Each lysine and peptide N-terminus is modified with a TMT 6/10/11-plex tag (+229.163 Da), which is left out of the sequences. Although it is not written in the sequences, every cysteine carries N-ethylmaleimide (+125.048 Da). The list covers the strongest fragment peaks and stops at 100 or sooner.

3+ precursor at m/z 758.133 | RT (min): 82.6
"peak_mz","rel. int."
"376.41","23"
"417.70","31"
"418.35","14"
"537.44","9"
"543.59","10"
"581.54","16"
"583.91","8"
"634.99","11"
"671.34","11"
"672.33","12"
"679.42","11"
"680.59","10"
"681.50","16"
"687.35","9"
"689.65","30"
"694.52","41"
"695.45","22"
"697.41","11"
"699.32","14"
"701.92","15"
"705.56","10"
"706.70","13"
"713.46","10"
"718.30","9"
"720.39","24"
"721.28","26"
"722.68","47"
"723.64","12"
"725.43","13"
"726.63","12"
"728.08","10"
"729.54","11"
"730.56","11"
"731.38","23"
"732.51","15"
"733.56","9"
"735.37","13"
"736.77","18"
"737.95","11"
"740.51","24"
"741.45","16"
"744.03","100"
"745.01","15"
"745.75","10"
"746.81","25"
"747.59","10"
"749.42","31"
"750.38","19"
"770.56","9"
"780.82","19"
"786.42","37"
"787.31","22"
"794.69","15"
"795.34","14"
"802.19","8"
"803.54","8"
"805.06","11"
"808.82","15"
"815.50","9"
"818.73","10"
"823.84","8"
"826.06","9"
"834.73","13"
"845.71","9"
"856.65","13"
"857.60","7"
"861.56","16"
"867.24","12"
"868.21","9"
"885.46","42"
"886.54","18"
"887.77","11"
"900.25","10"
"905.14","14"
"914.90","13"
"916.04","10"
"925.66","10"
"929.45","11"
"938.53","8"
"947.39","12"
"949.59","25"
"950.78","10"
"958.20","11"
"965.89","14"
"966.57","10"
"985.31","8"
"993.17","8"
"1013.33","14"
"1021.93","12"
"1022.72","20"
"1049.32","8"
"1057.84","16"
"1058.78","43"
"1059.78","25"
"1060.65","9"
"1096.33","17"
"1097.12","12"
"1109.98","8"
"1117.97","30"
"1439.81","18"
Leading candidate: LSLQDVPELVDTKK
Estimated confidence: 99%
Chemical formula: C94[13C]12H181N20[15N]3O30; Calculated monoisotopic mass: 2271.3658 Da; Share of listed intensity explained: 25%; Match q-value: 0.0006; Protein match: Refilin-B (Rflnb, Q5SVD0); Location: 5-18; Species: Mus musculus; Stretches of unproven order: S2-Q4, P7-V10
Fragment ions: y9++ (744.03); b6+ (885.46); y8++ (694.52); b5+ (786.42); y3++ (417.70); y4+ (949.59); y1+ (376.41); b5+ iso1 (787.31); b6+ iso1 (886.54); y13++ (965.89); y3+ (834.73); b4+ (671.34); y4+ iso1 (950.78); b12++ (770.56)

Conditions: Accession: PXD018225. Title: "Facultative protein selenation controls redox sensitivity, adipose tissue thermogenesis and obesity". The sample analysed here came from Mus musculus. Tissue homogenized with TCEP and iodoacetamide or NEM alkylation, LysC/trypsin digestion, C18 SPE; nanoLC C18 180 min gradient, data-dependent MS/MS on Orbitrap (Fusion/Velos), some experiments with TMT SPS-MS3 quantitation. enzyme=trypsin. Fragment spectra were generated by CID and measured on LTQ Orbitrap Velos. Fragments were measured at unit resolution, so match them within 0.5 m/z.